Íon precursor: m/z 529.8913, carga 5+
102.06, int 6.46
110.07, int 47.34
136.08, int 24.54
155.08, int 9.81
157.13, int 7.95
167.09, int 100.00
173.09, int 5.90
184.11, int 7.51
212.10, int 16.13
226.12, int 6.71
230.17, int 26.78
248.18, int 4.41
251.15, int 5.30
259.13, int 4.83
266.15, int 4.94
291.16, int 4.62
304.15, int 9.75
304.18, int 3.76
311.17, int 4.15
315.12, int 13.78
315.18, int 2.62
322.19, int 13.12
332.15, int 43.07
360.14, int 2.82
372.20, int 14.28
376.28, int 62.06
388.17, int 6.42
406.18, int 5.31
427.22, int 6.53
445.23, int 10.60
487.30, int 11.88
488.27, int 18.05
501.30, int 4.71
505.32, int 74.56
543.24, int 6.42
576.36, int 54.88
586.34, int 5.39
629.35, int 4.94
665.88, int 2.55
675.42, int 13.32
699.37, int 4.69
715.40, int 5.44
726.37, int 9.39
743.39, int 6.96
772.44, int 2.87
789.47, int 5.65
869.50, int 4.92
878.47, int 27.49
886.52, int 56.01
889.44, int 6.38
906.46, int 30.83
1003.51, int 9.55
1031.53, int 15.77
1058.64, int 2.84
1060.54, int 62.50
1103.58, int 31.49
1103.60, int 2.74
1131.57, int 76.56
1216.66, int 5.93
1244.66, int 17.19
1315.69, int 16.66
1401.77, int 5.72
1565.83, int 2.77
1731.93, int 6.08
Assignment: (tmt)-RDQNYPGAIAIHH(cam)PNVAEK(tmt) [about even]; or (tmt)-RDQNYPGAIAIH(cam)HPNVAEK(tmt) [less likely]
Fragment ions (first sequence): b8 (1131.57) | y2 (505.32) | b7 (1060.54) | y1 (376.28) | y6 (886.52) | y3 (576.36) | imm H (110.07) | internal-HH(cam) (332.15) | a8 (1103.58) | b5 (906.46) | a5 (878.47) | cleaved tag (230.17) | imm Y (136.08) | b9 (1244.66) | b10 (1315.69) | internal-PN (212.10) | b4(2+) (372.20) | y4 (675.42) | internal-AIH (322.19) | y2-H2O (487.30) | internal-IHH(cam) (445.23) | internal-PG (155.08) | b6 (1003.51) | b4-NH3 (726.37) | internal-PN-CO (184.11) | b4 (743.39) | internal-PGA (226.12) | imm E (102.06) | internal-HH(cam)PN (543.24) | b5-NH3 (889.44) | a9 (1216.66) | y10 (1401.77) | y5 (789.47) | a4 (715.40) | b2(2+) (251.15) | y6-NH3 (869.50) | b2 (501.30) | internal-PNV (311.17) | y5-NH3 (772.44) | b12 (1565.83) | b3(2+) (315.18) | y9(2+) (665.88)

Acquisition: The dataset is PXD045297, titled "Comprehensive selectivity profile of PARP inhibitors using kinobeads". Source species: Homo sapiens. Sample conditions: material: lysate mix of HEK293, K-562, HepG2 cells and placenta; method: kinobeads pull-down, TMT labelled. Proteins were cut into peptides with trypsin.